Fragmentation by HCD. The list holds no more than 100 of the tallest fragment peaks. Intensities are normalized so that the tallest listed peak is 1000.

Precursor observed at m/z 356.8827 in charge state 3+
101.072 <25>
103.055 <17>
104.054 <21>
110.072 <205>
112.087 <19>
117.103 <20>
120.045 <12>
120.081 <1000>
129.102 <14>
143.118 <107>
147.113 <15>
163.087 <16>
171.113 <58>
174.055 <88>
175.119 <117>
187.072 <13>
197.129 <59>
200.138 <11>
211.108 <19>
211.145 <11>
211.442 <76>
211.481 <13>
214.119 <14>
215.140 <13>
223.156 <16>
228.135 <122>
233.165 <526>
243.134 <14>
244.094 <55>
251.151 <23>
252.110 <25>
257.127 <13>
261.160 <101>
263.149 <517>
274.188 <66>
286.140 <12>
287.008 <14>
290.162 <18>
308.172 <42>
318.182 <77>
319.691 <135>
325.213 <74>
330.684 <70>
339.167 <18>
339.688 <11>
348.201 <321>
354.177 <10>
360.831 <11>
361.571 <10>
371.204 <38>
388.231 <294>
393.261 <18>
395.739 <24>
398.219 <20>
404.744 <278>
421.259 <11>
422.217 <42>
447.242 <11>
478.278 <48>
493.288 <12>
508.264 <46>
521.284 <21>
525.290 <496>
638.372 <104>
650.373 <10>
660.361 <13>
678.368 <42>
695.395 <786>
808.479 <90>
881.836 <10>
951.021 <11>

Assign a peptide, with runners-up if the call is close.
  LFLGLHNVR: very high

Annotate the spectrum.
110.072 H immonium
112.087 R-NH3 immonium
120.081 F immonium
143.118 internal-LG-CO
171.113 internal-LG
175.119 y1
214.119 internal-NV
223.156 internal-LH-CO
233.165 a2
251.151 internal-LH
252.110 internal-HN
261.160 b2
263.149 y4++
274.188 y2
308.172 internal-GLH
318.182 internal-FLG
319.691 y5++
339.688 y6-NH3++
348.201 y6++
371.204 y3-NH3
388.231 y3
404.744 y7++
421.259 internal-LGLH
422.217 internal-GLHN
478.278 y8++
508.264 y4-NH3
525.290 y4
638.372 y5
678.368 y6-NH3
695.395 y6
808.479 y7

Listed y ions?
y1, y2, y3, y4, y5, y6, y7 and y8.

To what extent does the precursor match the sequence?
The expected m/z is 356.8819, making the error +2.1 ppm.

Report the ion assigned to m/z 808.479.
m/z 808.479, ion y7, the last 7 residues (LGLHNVR), charge 1+.

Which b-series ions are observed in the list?
b2.